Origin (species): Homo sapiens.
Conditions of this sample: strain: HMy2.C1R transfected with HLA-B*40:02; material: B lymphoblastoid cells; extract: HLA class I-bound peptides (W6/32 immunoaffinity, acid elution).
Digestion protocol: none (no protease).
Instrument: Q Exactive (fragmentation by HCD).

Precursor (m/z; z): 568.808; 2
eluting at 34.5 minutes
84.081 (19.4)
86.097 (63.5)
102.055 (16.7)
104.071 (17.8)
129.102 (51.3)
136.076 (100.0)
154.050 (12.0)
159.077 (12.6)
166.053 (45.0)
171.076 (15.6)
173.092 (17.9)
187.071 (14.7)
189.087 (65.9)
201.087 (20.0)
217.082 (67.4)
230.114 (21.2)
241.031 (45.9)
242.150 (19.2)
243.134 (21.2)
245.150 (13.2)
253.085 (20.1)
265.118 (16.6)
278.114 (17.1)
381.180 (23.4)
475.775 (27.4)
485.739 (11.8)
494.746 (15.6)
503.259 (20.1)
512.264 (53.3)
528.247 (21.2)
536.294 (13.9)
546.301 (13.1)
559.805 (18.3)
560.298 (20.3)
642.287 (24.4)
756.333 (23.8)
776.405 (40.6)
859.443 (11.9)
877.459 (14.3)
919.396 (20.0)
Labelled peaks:
y8^2: 475.775
b2 +GE: 187.071
b7: 776.405
b8 +T: 877.459
b9^2 +Q: 503.259
y2-H2O: 242.150
y2-NH3: 243.134
b8-H2O: 859.443
b9-NH3^2: 494.746
a2: 159.077
parent-H2O^2: 559.805
parent-NH3^2: 560.298
Imm-K-NH3: 84.081
Imm-L/I: 86.097
Imm-E: 102.055
Top candidate: GEFRTGKTQI 80%; alternatively GEFRTGKTQL 10%
The I/L forms fit the peaks equally well.